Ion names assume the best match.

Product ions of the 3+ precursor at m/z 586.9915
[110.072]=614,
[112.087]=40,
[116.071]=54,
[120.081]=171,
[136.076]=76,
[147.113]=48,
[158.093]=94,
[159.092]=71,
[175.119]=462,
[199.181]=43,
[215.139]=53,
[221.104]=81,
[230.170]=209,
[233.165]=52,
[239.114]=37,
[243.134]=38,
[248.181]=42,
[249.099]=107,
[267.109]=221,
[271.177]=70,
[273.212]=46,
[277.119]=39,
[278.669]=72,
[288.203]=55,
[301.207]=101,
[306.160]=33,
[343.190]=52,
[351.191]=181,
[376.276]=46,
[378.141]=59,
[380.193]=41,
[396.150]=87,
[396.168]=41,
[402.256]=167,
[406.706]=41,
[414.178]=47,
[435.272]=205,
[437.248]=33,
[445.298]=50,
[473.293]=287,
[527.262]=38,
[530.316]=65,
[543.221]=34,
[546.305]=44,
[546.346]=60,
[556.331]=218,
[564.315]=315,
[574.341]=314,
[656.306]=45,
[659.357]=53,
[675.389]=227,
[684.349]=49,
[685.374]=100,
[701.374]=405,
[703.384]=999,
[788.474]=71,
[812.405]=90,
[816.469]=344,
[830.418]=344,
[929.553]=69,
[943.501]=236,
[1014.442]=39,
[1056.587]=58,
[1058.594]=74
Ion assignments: immonium H 110.072 | immonium R-17 112.087 | immonium F 120.081 | y1-17 158.093 | y1 175.119 | internal EL-28 215.139 | intact tag 230.170 | internal EH-28 239.114 | internal EL 243.134 | internal EH-18 249.099 | internal EH 267.109 | y2-17 271.177 | a1 273.212 | internal EF 277.119 | y2 288.203 | b1 301.207 | y5^2 351.191 | internal EHE-18 378.141 | internal LEH 380.193 | internal EHE 396.150 | internal HEF-18 396.168 | b2 402.256 | y6-18^2 406.706 | internal HEF 414.178 | y3 435.272 | a3 445.298 | b3 473.293 | internal HEFI 527.262 | internal EHEF 543.221 | y4-18 546.305 | a4 546.346 | b4-18 556.331 | y4 564.315 | b4 574.341 | a5 675.389 | y5-17 684.349 | b5-18 685.374 | y5 701.374 | b5 703.384 | a6 788.474 | y6-18 812.405 | b6 816.469 | y6 830.418 | b7 929.553 | y7 943.501 | y8 1056.587 | b8 1058.594
Matches: {"(tmt)-ATATELLEHEFIR": 0.99}
Modified residues: a TMT 6/10/11-plex tag on the N-terminus
Molecular formula: C76[13C]4H128N19[15N]O24
Theoretical neutral mass: 1757.9515 Da
Organism: Drosophila melanogaster
Precursor neutral mass: 1757.953 Da
Order not shown by the fragments: none

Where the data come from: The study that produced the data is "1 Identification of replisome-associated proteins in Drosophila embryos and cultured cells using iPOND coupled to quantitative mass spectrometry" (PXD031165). Organism of origin: Drosophila melanogaster. Digestion of the proteins employed trypsin. The fragmentation method was HCD.